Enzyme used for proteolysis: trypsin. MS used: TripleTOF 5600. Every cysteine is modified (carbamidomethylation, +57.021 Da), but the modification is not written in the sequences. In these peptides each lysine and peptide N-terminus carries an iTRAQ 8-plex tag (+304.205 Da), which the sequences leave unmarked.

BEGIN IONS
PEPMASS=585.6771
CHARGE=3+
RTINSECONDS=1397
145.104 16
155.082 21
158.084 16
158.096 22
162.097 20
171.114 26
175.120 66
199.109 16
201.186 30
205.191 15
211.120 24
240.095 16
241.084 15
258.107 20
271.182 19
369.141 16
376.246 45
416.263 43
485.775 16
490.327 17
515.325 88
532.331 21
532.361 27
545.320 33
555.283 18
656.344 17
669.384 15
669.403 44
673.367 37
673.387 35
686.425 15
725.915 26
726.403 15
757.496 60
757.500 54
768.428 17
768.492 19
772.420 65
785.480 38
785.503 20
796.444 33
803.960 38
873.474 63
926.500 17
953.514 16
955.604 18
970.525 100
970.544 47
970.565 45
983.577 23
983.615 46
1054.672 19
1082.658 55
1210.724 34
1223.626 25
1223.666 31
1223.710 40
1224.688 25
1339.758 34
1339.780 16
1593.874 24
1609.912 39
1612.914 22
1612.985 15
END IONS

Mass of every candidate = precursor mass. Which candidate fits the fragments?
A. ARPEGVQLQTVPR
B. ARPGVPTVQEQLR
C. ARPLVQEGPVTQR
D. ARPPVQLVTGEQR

Candidate B. How many b and y ions match? 4 for A, 16 for B, 4 for C and 4 for D.

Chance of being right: 0.99
Annotation: int. PG (155.082) | int. PT-CO (171.114) | y1+ (175.120) | int. PT (199.109) | int. QE-H2O (240.095) | int. QE (258.107) | b1+ (376.246) | y3+ (416.263) | y8++ (485.775) | b2-NH3+ (515.325) | b2+ (532.361) | y5-NH3+ (656.344) | b4-NH3+ (669.403) | y5+ (673.367) | b4+ (686.425) | b11-NH3++ (725.915) | a5+ (757.496) | y6+ (772.420) | b5+ (785.503) | y7+ (873.474) | y8-NH3+ (953.514) | y8+ (970.525) | b7+ (983.577) | a8+ (1054.672) | b8+ (1082.658) | b9+ (1210.724) | y11+ (1223.666) | b10+ (1339.758)